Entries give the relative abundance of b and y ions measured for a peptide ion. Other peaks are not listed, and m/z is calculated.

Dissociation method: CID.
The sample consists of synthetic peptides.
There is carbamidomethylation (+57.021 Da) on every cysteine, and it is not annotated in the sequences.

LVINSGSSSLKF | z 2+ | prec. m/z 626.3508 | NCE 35
1039.5419 100 = y10,
520.2745 67 = y10^2,
926.4578 61 = y9,
958.5204 44 = b10,
812.4149 33 = y8,
725.3828 28 = y7,
213.1598 25 = b2,
294.1812 22 = y2,
1086.6154 15 = b11,
543.8113 11 = b11^2,
326.2438 10 = b3,
527.3188 9 = b5,
581.3293 8 = y5,
440.2867 8 = b4,
494.2973 8 = y4,
668.3614 7 = y6,
845.4363 6 = b9,
407.2653 4 = y3,
671.3723 3 = b7,
584.3402 3 = b6,
1138.6102 3 = y11,
569.8088 3 = y11^2,
758.4043 3 = b8,
463.7325 1 = y9^2,
406.7111 1 = y8^2,
363.1951 1 = y7^2,
334.6843 1 = y6^2

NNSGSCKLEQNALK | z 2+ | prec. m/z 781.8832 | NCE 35
815.4622 100 = y7,
667.8403 83 = y12^2,
702.3781 77 = y6,
573.3355 69 = y5,
652.2884 60 = b12^2,
990.4309 58 = b9,
1247.6412 53 = y11,
748.3043 43 = b7,
943.5571 41 = y8,
724.8618 39 = y13^2,
1416.6536 36 = b13,
445.2769 31 = y4,
260.1969 29 = y2,
861.3883 27 = b8,
1190.6198 26 = y10,
1103.5878 26 = y9,
1334.6732 25 = y12,
1303.5696 25 = b12,
624.3243 24 = y11^2,
1118.4895 23 = b10,
595.8135 17 = y10^2,
331.2340 12 = y3,
316.1252 10 = b3,
229.0931 9 = b2,
1232.5325 8 = b11,
616.7698 8 = b11^2,
408.2347 7 = y7^2,
620.2093 7 = b6,
472.2822 6 = y8^2,
495.7191 5 = b9^2,
460.1786 5 = b5,
374.6558 5 = b7^2,
559.7484 4 = b10^2,
552.2975 2 = y9^2,
373.1466 2 = b4,
431.1978 1 = b8^2

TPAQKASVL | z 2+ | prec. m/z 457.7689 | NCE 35
407.2451 100 = y8^2,
392.2216 41 = b8^2,
716.4301 36 = y7,
783.4359 25 = b8,
517.3344 16 = y5,
645.3930 13 = y6,
358.7187 13 = y7^2,
199.1077 13 = b2,
398.2034 12 = b4,
684.3675 9 = b7,
597.3355 8 = b6,
270.1448 8 = b3,
526.2984 6 = b5,
231.1703 5 = y2,
813.4828 3 = y8,
132.1019 3 = y1,
389.2395 2 = y4,
318.2024 2 = y3,
299.1714 1 = b6^2,
259.1708 1 = y5^2,
323.2001 1 = y6^2,
263.6528 1 = b5^2

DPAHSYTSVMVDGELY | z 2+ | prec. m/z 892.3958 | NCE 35
801.8589 100 = b15^2,
745.3168 40 = b14^2,
1188.5354 36 = b11,
826.3651 26 = y7,
958.4265 25 = b9,
1089.4669 21 = b10,
1489.6263 17 = b14,
680.7955 15 = b13^2,
596.2562 13 = y5,
834.8823 13 = y15^2,
695.3246 13 = y6,
772.3260 11 = b7,
1303.5624 10 = b12,
671.2784 9 = b6,
859.3581 8 = b8,
1113.5133 7 = y10,
295.1652 6 = y2,
1012.4656 5 = y9,
925.4335 5 = y8,
786.3560 5 = y14^2,
1360.5837 4 = b13,
594.7713 4 = b11^2,
750.8374 3 = y13^2,
652.2848 3 = b12^2,
481.2293 3 = y4,
508.2150 2 = b5,
545.2371 2 = b10^2,
424.2078 2 = y3,
284.1241 1 = b3,
421.1830 1 = b4,
1602.7104 1 = b15,
1276.5765 1 = y11,
1363.6086 1 = y12,
430.1827 1 = b8^2,
1500.6675 1 = y13,
1668.7574 1 = y15

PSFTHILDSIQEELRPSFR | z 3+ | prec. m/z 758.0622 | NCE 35
851.9598 100 = y14^2,
920.4892 97 = y15^2,
681.3622 86 = y11^2,
795.4177 83 = y13^2,
971.0131 59 = y16^2,
796.4352 50 = b7,
738.8757 49 = y12^2,
683.3511 29 = b6,
1044.5472 25 = y17^2,
749.3646 24 = b13^2,
911.4622 22 = b8,
570.2671 20 = b5,
1088.0632 19 = y18^2,
506.2722 12 = y4,
1049.5338 8 = b18^2,
998.4942 7 = b9,
388.2323 7 = y6^2,
904.4999 6 = y7,
581.3042 6 = y9^2,
775.4573 6 = y6,
805.9067 5 = b14^2,
932.4836 5 = b16^2,
433.2082 4 = b4,
1368.6794 4 = b12,
637.8462 4 = y10^2,
662.3733 4 = y5,
452.7536 3 = y7^2,
332.1605 3 = b3,
556.2928 3 = b10^2,
517.2749 3 = y8^2,
1111.5782 2 = b10,
1361.7172 2 = y11,
620.3220 2 = b11^2,
456.2347 2 = b8^2,
1239.6368 2 = b11,
1033.5425 1 = y8,
342.1792 1 = b6^2,
331.6903 1 = y5^2,
409.2194 1 = y3,
1497.7220 1 = b13,
322.1874 1 = y2,
1274.6852 1 = y10,
1161.6011 1 = y9,
1610.8060 1 = b14

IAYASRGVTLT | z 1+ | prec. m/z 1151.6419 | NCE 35
1032.5836 100 = b10,
662.3621 43 = b6,
919.4996 17 = b9,
967.5208 7 = y9,
818.4519 6 = b8,
719.3835 6 = b7,
804.4574 5 = y8,
646.3882 5 = y6,
733.4203 4 = y7,
1038.5579 3 = y10,
419.2289 2 = b4,
506.2609 2 = b5,
433.2657 1 = y4,
348.1918 1 = b3,
490.2871 1 = y5,
334.1973 1 = y3

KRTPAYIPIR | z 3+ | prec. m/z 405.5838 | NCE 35
385.2558 100 = y3,
386.2510 22 = b3,
415.7478 17 = b7^2,
359.2057 16 = b6^2,
498.3398 15 = y4,
193.1315 10 = y3^2,
175.1190 7 = y1,
717.4042 7 = b6,
543.8246 6 = y9^2,
554.3409 6 = b5,
277.6741 6 = b5^2,
288.2030 5 = y2,
661.4032 5 = y5,
830.4883 3 = b7,
520.8162 2 = b9^2,
465.7740 2 = y8^2,
242.1555 2 = b4^2,
464.2742 1 = b8^2,
483.3038 1 = b4,
331.2052 1 = y5^2,
285.2033 1 = b2,
732.4403 1 = y6,
927.5411 1 = b8,
829.4930 1 = y7,
143.1053 1 = b2^2

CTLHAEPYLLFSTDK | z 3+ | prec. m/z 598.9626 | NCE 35
543.2579 100 = b9^2,
710.3719 84 = y6,
542.2897 70 = y9^2,
486.7158 37 = b8^2,
712.3083 36 = b6,
450.2195 33 = y4,
823.4560 29 = y7,
972.4244 29 = b8,
1085.5084 27 = b9,
673.3341 22 = b11^2,
355.6896 13 = y6^2,
363.1874 13 = y3,
716.8501 11 = b12^2,
412.2316 11 = y7^2,
405.1842 11 = b7^2,
356.6578 10 = b6^2,
767.3740 8 = b13^2,
767.4010 8 = y13^2,
1083.5721 8 = y9,
262.0856 5 = b2,
262.1397 5 = y2,
809.3610 5 = b7,
583.2657 4 = b5,
986.5193 3 = y8,
512.2286 3 = b4,
1198.5925 3 = b10,
299.1476 2 = y5^2,
375.1697 2 = b3,
493.7633 1 = y8^2,
642.3295 1 = y11^2,
256.6179 1 = b4^2,
292.1365 1 = b5^2,
597.2878 1 = y5,
1212.6146 1 = y10,
1283.6519 1 = y11,
182.0974 1 = y3^2,
1345.6609 1 = b11,
599.7999 1 = b10^2

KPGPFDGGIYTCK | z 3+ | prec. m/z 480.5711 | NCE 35
571.2545 100 = y4,
286.1309 40 = y4^2,
741.3600 37 = y6,
435.2294 27 = b9^2,
408.1911 23 = y3,
869.4516 15 = b9,
756.3675 13 = b8,
607.7792 11 = y11^2,
516.7611 8 = b10^2,
647.3002 8 = b12^2,
342.6729 8 = y5^2,
399.6944 6 = y7^2,
642.3246 5 = b6,
226.1550 4 = b2,
307.1435 3 = y2,
699.3461 3 = b7,
684.3385 3 = y5,
371.1836 3 = y6^2,
457.2078 3 = y8^2,
378.6874 2 = b8^2,
527.2977 2 = b5,
147.1128 2 = y1,
656.3055 2 = y12^2,
798.3815 1 = y7,
567.2849 1 = b11^2,
579.2684 1 = y10^2,
264.1525 1 = b5^2,
283.1765 1 = b3,
913.4084 1 = y8,
1060.4768 1 = y9,
154.0754 1 = y2^2,
1032.5149 1 = b10

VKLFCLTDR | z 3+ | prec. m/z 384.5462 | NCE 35
391.1936 100 = y3,
526.7815 72 = y8^2,
324.6805 65 = b5^2,
504.2776 61 = y4,
462.7340 41 = y7^2,
648.3538 24 = b5,
332.6578 23 = y5^2,
290.1459 19 = y2,
175.1190 14 = y1,
228.1707 11 = b2,
252.6425 11 = y4^2,
406.1920 9 = y6^2,
488.3231 9 = b4,
196.1004 8 = y3^2,
664.3083 7 = y5,
431.7464 6 = b7^2,
341.2547 5 = b3,
489.2599 5 = b8^2,
761.4379 4 = b6,
171.1310 1 = b3^2,
924.4608 1 = y7,
811.3767 1 = y6,
145.5766 1 = y2^2,
862.4855 1 = b7,
114.5890 1 = b2^2

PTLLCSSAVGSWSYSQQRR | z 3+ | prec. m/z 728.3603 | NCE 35
879.9025 100 = y15^2,
936.4445 78 = y16^2,
992.9865 66 = y17^2,
799.8871 47 = y14^2,
756.3711 15 = y13^2,
837.4326 15 = y6,
627.8024 13 = y10^2,
1043.5104 11 = y18^2,
599.2916 11 = y9^2,
672.3385 9 = b6,
677.3365 9 = y11^2,
425.2758 8 = b4,
585.3065 7 = b5,
674.3693 7 = y5,
830.4077 7 = b8,
759.3705 6 = b7,
294.1722 5 = y4^2,
986.4976 5 = b10,
1004.9809 5 = b18^2,
312.1918 5 = b3,
929.4761 4 = b9,
587.3372 4 = y4,
924.4646 3 = y7,
1073.5295 3 = b11,
331.2201 1 = y2,
459.2786 1 = y3,
1197.5759 1 = y9,
419.2199 1 = y6^2,
230.1430 1 = y3^2,
1110.5439 1 = y8,
1353.6658 1 = y11,
1259.6089 1 = b12